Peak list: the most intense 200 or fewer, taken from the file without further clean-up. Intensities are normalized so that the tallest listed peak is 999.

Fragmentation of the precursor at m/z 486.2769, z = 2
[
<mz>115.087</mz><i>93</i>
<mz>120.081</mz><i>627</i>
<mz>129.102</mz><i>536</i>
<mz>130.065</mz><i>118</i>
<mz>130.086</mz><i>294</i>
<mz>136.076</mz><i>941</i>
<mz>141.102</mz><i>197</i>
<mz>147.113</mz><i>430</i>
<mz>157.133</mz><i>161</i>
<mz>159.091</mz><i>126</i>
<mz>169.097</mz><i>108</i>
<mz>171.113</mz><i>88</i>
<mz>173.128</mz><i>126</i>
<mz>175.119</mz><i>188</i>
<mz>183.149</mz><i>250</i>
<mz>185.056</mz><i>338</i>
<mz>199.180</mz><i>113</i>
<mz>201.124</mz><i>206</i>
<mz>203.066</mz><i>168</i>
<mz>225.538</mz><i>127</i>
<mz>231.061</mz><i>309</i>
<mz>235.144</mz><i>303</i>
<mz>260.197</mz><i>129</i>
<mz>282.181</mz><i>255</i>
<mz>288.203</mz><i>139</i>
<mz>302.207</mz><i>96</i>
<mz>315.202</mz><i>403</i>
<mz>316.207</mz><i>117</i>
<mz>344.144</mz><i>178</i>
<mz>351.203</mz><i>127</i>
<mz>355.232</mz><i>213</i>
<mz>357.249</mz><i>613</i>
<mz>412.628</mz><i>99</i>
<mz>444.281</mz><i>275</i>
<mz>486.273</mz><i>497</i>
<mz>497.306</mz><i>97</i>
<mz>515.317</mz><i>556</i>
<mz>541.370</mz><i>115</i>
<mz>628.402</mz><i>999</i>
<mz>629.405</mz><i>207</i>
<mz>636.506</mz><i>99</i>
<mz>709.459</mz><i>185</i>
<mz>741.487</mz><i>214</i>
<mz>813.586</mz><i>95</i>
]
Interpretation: DDILASPIK
Probability correct: 90%
PTMs: none; Monoisotopic mass: 970.5335 Da; Bonds covered: 7 of 8; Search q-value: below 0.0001; Observed mass: 970.539 Da
Interpreted peaks:
129.102: y1-H2O+
130.086: y1-NH3+
147.113: y1+
203.066: a2+
231.061: b2+
260.197: y2+
344.144: b3+
357.249: y3+
444.281: y4+
486.273: parent++
497.306: y5-H2O+
515.317: y5+
628.402: y6+
629.405: y6+ 13C
741.487: y7+

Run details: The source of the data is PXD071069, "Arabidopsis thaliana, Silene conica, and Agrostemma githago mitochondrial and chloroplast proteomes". Experimental condition: organism: Arabidopsis thaliana; strain: Col-0; material: purified chloroplasts from rosette leaves; time: about 9 weeks after sowing; medium: potting mix, short day (10 h light); extract: PreOmics iST lysis, S-trap tryptic digest. Peptides were produced with trypsin as the protease. The instrument was Q Exactive HF, and the fragmentation method was HCD.